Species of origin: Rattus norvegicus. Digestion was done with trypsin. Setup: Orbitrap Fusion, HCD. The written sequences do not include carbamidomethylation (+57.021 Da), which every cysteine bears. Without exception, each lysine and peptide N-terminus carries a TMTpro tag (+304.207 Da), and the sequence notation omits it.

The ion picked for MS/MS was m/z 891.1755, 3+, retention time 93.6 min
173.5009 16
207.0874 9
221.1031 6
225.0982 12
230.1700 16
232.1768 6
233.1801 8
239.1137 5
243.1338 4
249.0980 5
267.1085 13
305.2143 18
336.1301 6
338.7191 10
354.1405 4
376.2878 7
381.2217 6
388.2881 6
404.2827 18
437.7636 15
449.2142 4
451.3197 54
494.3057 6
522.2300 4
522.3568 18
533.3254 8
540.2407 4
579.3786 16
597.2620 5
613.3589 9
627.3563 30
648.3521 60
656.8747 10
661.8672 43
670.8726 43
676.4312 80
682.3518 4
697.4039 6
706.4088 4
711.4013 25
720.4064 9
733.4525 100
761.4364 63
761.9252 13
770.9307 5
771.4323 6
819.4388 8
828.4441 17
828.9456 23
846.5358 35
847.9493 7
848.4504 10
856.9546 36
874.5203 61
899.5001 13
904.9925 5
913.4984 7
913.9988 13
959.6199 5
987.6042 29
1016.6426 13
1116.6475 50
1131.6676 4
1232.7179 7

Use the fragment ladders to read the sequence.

The precursor m/z of 891.1755 at charge 3+ translates to a neutral mass of 2670.505 Da.

With water plus a proton (19.018) as the starting point, the y ladder from the C-terminus reads:
y1 451.3197: +432.3019 = K(+304.21)
y2 522.3568: +71.0371 = A
y3 579.3786: +57.0218 = G
y4 676.4312: +97.0526 = P
y5 733.4525: +57.0213 = G
y6 846.5358: +113.0833 = L/I
y7 959.6199: +113.0841 = L/I
y8 1016.6426: +57.0227 = G
y9 1131.6676: +115.0250 = D
y10 1232.7179: +101.0503 = T
Beyond the last y ion, up to the whole peptide (MH+): 1438.79 = an unassigned stretch

b ladder, starting at 1.007 for a proton, read from the N-terminus:
b1 404.2827: +403.2754 = V with the terminal +304.21
b2 533.3254: +129.0427 = E
b3 648.3521: +115.0267 = D
b4 761.4364: +113.0843 = L/I
b5 874.5203: +113.0839 = L/I
b6 987.6042: +113.0839 = L/I
b7 1116.6475: +129.0433 = E

Joining the ladders at b 1116.6475 and y 1232.7179: 323.15 = maybe H + W; order not shown

Combined: VEDLLLE<gap 323.15>TDGLLGPGAK. These steps give only the mass of each gap. Each L may be isoleucine.

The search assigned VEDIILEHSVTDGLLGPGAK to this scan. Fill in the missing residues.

Gap 323.15 -> HSV (323.159)
The peptide's calculated mass is 2670.509 Da.

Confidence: 0.99
Annotated peaks:
207.0874	internal HS-H2O
225.0982	internal HS
239.1137	internal EH-CO
243.1338	internal LE
249.0980	internal EH-H2O
267.1085	internal EH
305.2143	tag ion
336.1301	internal EHS-H2O
338.7191	y4++
354.1405	internal EHS
376.2878	a1
404.2827	b1
451.3197	y1
522.3568	y2
533.3254	b2
579.3786	y3
627.3563	b8++
648.3521	b3
661.8672	b9-H2O++
670.8726	b9++
676.4312	y4
711.4013	b10-H2O++
720.4064	b10++
733.4525	y5
761.4364	b4
761.9252	b11-H2O++
770.9307	b11++
771.4323	b11++ iso1
819.4388	b12-H2O++
828.4441	b12++
828.9456	b12++ iso1
846.5358	y6
847.9493	b13-H2O++
848.4504	b13-H2O++ iso1
856.9546	b13++
874.5203	b5
899.5001	y15++
913.4984	b14++
913.9988	b14++ iso1
959.6199	y7
987.6042	b6
1016.6426	y8
1116.6475	b7
1131.6676	y9
1232.7179	y10